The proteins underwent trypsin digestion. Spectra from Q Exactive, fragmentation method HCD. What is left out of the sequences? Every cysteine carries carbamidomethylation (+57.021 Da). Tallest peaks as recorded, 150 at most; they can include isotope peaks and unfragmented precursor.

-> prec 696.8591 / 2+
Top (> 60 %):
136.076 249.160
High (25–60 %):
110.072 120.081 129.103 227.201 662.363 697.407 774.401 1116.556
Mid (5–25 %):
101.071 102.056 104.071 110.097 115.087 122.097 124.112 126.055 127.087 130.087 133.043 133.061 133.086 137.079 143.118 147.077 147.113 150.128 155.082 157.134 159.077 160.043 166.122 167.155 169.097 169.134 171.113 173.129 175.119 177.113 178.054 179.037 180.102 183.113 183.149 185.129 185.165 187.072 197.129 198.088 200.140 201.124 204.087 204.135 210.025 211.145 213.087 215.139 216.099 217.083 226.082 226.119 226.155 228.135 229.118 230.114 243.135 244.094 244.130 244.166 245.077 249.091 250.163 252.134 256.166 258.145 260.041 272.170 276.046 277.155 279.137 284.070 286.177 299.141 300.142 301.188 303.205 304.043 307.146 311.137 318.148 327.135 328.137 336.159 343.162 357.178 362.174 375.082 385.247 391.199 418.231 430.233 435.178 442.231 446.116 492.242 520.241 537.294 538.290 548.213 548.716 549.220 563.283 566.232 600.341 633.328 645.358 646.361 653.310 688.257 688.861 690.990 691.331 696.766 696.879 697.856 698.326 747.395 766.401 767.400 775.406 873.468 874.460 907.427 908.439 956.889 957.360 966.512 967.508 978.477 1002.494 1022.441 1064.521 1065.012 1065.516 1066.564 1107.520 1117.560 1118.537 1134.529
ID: YINEVEGGIN(deam)GVK, 99%
Modified residues: deamidation on N10 | Chemical formula: C61H97N15O22 | Precursor mass error: +7.5 ppm | Share of listed intensity explained: 31% | Bonds covered: 8 of 12 | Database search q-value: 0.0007 | Neutral mass: 1391.704 Da | Order not fixed by the main ion series: Y1-I2, G7-I9, G11-V12
Fragment matches: imm E = 102.06, y1-H2O = 129.10, y1-NH3 = 130.09, imm Y = 136.08, imm Y M+1 = 137.08, y1 = 147.11, int. EGG-H2O = 226.08, int. GGI = 228.14, int. EGG = 244.09, a2 = 249.16, a2 M+1 = 250.16, b2 = 277.16, y3-NH3 = 286.18, y3 = 303.21, int. NEV = 343.16, int. INE = 357.18, b3 = 391.20, y4 = 418.23, b4 = 520.24, y7 = 645.36, y7 M+1 = 646.36, y8 = 774.40, y8 M+1 = 775.41, y9 = 873.47, y11 = 1116.56, y11 M+1 = 1117.56